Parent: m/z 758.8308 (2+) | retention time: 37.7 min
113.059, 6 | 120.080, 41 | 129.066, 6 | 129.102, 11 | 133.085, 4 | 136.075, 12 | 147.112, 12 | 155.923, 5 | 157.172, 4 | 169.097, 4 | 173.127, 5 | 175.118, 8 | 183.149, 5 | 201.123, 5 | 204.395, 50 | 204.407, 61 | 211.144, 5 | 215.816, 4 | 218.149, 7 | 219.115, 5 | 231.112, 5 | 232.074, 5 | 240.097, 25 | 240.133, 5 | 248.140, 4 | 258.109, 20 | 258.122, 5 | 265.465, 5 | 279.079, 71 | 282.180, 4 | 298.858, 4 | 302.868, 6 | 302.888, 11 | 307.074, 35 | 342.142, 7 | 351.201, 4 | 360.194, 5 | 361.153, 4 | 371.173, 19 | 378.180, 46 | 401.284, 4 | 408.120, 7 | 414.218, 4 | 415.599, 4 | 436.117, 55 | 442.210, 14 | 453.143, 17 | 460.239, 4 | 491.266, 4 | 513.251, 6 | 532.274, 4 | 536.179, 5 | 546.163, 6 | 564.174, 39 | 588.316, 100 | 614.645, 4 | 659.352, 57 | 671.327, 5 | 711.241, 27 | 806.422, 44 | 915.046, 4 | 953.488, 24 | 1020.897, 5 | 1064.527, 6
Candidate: C(cam)YEQ(-nh3)FFAPIC(cam)AK, probability 70%
Measured neutral mass: 1515.647 Da
Explained peaks: y1 +K 147.11; y2 +A 218.15; y3 +C(cam) 378.18; y4 +I 491.27; y5 +P 588.32; y6 +A 659.35; y7 +F 806.42; y8 +F 953.49; y9 +Q(-nh3) 1064.53; b3 +C(cam)YE 453.14; b4 +Q(-nh3) 564.17; b5 +F 711.24; y1-H2O 129.10; y2-NH3 201.12; y3-NH3 361.15; b4-H2O 546.16; a4 536.18; int(AP) 169.10; int(PI-CO) 183.15; int(PI) 211.14; int(C(cam)A) 232.07; int(API) 282.18; int(PIC(cam)) 371.17; int(APIC(cam)) 442.21; imm. F 120.08; imm. Y 136.08

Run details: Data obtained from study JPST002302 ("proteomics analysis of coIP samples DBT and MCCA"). Species: Mus musculus. The sample: treatment: anti-MCCA antibody pull-down. The digesting enzyme was trypsin. The instrument was Q Exactive, and the fragmentation method was HCD.